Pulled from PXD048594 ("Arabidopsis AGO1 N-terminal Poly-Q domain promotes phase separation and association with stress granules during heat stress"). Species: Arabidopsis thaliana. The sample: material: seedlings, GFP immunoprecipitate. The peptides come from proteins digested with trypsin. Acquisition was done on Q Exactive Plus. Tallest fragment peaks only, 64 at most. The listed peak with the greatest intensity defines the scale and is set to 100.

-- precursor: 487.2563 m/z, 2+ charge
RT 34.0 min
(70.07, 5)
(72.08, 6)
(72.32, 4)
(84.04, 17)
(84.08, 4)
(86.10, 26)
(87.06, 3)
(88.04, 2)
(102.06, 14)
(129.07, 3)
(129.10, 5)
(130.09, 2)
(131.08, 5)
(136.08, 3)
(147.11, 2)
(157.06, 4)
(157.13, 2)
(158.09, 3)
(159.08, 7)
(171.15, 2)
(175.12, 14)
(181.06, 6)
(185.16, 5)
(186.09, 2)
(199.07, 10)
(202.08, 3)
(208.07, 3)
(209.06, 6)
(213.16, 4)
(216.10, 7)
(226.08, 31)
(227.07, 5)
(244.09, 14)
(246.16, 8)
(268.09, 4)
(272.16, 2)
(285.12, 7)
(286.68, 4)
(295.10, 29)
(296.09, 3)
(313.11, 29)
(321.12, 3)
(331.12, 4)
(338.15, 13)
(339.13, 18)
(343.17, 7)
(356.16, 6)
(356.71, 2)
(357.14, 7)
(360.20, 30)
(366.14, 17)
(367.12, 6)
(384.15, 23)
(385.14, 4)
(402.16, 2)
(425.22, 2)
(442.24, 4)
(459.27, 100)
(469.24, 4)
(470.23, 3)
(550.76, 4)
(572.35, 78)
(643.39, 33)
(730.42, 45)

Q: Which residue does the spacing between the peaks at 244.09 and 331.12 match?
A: It works out to 87.03, which fits serine (S) (residue mass 87.03).

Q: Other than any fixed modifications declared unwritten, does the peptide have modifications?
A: No modification to report.

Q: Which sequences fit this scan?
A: ENSAIVNAR
Match confidence: 99%

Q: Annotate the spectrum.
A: 72.08 -> imm(V) | 84.04 -> imm(E-H2O) | 86.10 -> imm(L/I) | 87.06 -> imm(N) | 102.06 -> a1 | 131.08 -> internal SA-CO | 158.09 -> y1-NH3 | 159.08 -> internal SA | 175.12 -> y1 | 185.16 -> internal IV-CO | 186.09 -> internal NA | 202.08 -> internal NS | 213.16 -> internal IV | 216.10 -> a2 | 226.08 -> b2-H2O | 227.07 -> b2-NH3 | 244.09 -> b2 | 246.16 -> y2 | 272.16 -> internal SAI | 286.68 -> y5^2+ | 313.11 -> b3-H2O | 331.12 -> b3 | 343.17 -> y3-NH3 | 356.71 -> y7-H2O^2+ | 360.20 -> y3 | 384.15 -> b4-H2O | 385.14 -> b4-NH3 | 402.16 -> b4 | 442.24 -> y4-NH3 | 459.27 -> y4 | 572.35 -> y5 | 643.39 -> y6 | 730.42 -> y7

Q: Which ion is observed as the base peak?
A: m/z 459.27 is y4: the last 4 residues (VNAR), charge 1+.

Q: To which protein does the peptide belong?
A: 17.6 kDa class I heat shock protein 2 (HSP17.6B, Q9ZW31), residues 39 to 47.

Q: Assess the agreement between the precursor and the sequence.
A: The calculated m/z comes out at 487.2567, for an error of -0.8 ppm.